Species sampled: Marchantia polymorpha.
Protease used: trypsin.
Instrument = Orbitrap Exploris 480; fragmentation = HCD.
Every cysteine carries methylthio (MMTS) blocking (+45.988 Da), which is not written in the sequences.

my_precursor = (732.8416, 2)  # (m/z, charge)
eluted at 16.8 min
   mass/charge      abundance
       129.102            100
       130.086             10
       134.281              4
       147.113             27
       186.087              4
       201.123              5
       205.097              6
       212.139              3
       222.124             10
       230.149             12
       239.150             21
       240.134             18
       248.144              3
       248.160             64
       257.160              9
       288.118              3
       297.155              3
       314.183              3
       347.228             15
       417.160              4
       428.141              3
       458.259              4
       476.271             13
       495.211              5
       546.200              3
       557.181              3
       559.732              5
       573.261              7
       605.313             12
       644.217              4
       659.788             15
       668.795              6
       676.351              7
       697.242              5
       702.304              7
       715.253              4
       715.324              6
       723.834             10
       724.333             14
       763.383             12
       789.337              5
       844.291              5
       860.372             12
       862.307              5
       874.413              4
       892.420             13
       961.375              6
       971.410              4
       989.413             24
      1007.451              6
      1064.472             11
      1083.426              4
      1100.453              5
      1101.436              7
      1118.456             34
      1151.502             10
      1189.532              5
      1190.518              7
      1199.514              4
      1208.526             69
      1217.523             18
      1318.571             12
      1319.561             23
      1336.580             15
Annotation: 129.102 -> y1-H2O, 130.086 -> y1-NH3, 147.113 -> y1, 186.087 -> int(QG), 201.123 -> int(VT), 230.149 -> y2-H2O, 239.150 -> b2-H2O, 240.134 -> b2-NH3, 248.160 -> y2, 257.160 -> b2, 288.118 -> int(ESA), 297.155 -> b3-NH3, 314.183 -> b3, 347.228 -> y3, 417.160 -> int(ESAE), 458.259 -> y4-H2O, 476.271 -> y4, 495.211 -> b10^2+, 559.732 -> b11^2+, 573.261 -> b6, 605.313 -> y5, 659.788 -> b13^2+, 668.795 -> y13^2+, 676.351 -> y6, 702.304 -> b7, 723.834 -> prec-H2O^2+, 724.333 -> prec-NH3^2+, 763.383 -> y7, 789.337 -> b8, 860.372 -> b9, 874.413 -> y8-H2O, 892.420 -> y8, 971.410 -> b10-H2O, 989.413 -> b10, 1007.451 -> y9, 1064.472 -> y10, 1100.453 -> b11-H2O, 1101.436 -> b11-NH3, 1118.456 -> b11, 1151.502 -> y11, 1189.532 -> a12, 1190.518 -> y12-H2O, 1199.514 -> b12-H2O, 1208.526 -> y12, 1217.523 -> b12, 1318.571 -> b13, 1319.561 -> y13-NH3, 1336.580 -> y13
Proposed peptides:
* KQGSGDESAEEVTK	0.99
Modified residues: none
Chemical formula: C58H97N17O27
Precursor error: -3.6 ppm
Share of listed intensity explained: 90%
Bonds covered: 13 of 13
Precursor neutral mass: 1463.669 Da
Residues the ladder does not order: none